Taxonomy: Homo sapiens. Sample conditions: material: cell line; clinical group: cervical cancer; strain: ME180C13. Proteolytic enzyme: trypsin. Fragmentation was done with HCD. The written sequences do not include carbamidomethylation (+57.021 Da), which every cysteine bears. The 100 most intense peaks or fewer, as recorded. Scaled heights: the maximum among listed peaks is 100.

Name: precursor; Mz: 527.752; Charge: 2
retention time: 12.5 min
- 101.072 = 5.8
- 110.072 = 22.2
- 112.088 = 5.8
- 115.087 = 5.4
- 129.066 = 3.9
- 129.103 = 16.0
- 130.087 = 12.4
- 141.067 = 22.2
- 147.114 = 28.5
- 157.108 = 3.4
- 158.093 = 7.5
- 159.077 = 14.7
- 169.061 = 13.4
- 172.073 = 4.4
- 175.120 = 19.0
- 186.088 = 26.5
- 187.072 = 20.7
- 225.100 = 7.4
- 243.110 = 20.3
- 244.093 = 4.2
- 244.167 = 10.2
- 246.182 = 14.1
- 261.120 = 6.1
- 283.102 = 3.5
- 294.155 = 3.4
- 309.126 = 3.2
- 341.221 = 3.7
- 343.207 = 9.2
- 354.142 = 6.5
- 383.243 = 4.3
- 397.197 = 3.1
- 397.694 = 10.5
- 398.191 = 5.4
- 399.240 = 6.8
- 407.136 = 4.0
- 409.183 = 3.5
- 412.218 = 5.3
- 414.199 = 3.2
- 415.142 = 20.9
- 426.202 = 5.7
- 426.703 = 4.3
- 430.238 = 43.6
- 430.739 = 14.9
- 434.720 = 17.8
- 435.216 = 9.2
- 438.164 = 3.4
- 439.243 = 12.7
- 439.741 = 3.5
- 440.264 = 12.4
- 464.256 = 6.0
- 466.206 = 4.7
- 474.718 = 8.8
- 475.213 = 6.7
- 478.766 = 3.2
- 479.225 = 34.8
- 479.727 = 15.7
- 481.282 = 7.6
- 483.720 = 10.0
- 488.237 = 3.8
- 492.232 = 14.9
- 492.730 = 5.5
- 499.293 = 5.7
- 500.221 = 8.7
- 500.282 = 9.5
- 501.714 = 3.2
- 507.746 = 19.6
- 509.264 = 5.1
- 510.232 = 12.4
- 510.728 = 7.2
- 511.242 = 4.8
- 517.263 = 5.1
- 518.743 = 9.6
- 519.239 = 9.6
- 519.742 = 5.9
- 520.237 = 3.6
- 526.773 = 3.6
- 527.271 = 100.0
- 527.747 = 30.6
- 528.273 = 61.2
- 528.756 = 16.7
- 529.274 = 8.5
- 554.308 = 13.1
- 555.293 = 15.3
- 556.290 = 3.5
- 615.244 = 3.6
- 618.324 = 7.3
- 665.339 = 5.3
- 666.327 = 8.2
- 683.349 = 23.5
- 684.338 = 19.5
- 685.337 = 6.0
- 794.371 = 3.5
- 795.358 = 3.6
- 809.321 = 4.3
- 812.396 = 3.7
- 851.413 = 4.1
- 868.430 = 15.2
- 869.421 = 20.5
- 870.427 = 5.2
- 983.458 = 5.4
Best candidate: AN(deam)GQENGHVK 0.55 / ANGQ(deam)ENGHVK 0.25 / ANGQEN(deam)GHVK 0.15
Measured neutral mass: 1053.489 Da
Fragment ions for the leading candidate: imm(Q) 101.072; imm(H) 110.072; y1-H2O 129.103; y1-NH3 130.087; y1 147.114; a2 159.077; b2-H2O 169.061; b2 187.072; b3 244.093; y2 246.182; int GHV 294.155; b4-H2O 354.142; y3 383.243; y7-NH3²⁺ 397.694; y8-NH3²⁺ 426.202; y8-NH3²⁺ 13C 426.703; y8²⁺ 434.720; y4 440.264; y9-NH3²⁺ 483.720; y9²⁺ 492.232; y9²⁺ 13C 492.730; prec-H2O²⁺ 518.743; prec-NH3²⁺ 519.239; prec-NH3²⁺ 13C 519.742; prec²⁺ 527.747; y5 554.308; b6 615.244; y6-H2O 665.339; y6-NH3 666.327; y6 683.349; b8 809.321; y8-NH3 851.413; y8 868.430; y9 983.458